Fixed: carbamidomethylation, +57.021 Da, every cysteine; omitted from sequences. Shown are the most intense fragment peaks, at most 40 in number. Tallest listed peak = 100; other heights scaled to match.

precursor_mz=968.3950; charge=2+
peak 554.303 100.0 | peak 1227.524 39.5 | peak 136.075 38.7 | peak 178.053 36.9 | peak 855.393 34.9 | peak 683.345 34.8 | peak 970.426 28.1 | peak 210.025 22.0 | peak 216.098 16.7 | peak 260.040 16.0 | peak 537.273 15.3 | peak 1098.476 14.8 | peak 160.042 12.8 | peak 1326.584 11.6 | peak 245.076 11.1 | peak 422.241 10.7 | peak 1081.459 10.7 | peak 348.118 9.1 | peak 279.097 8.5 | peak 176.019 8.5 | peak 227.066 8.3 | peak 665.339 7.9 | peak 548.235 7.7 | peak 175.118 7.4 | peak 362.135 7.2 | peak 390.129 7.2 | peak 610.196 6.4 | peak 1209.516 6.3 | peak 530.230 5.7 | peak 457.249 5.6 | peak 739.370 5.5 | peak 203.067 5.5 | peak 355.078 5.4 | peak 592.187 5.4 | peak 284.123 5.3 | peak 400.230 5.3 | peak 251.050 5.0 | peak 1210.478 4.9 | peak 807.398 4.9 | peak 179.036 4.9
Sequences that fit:
1. EDYDSVEQDGDEPGPQR (prob. 99%)
Modifications: none; Molecular formula: C78H114N22O36; Calculated monoisotopic mass: 1934.7766 Da; Error: -0.6 ppm; Bond coverage: 11 of 16; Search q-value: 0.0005; From protein: RNA-binding protein 8A (Rbm8a, Q9CWZ3); Taxon: Mus musculus
Assigned peaks: 136.08 -> Imm-Y | 175.12 -> y1 | 203.07 -> int(DS) | 227.07 -> b2-H2O | 245.08 -> b2 | 279.10 -> int(DY) | 284.12 -> int(EPG) | 390.13 -> b3-H2O | 400.23 -> y3 | 457.25 -> y4 | 537.27 -> y5-NH3 | 554.30 -> y5 | 592.19 -> b5-H2O | 610.20 -> b5 | 665.34 -> y6-H2O | 683.35 -> y6 | 855.39 -> y8 | 970.43 -> y9 | 1081.46 -> y10-NH3 | 1098.48 -> y10 | 1209.52 -> y11-H2O | 1210.48 -> y11-NH3 | 1227.52 -> y11 | 1326.58 -> y12

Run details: Sample from Mus musculus. Sample conditions: strain: C57BL/6J; material: testis; time: 8 weeks of age; extract: calmodulin immunoprecipitation eluate. Digestion of the proteins employed trypsin. Run on Q Exactive HF. Multiply charged fragments may be listed at their singly charged m/z, since the data were charge-deconvoluted.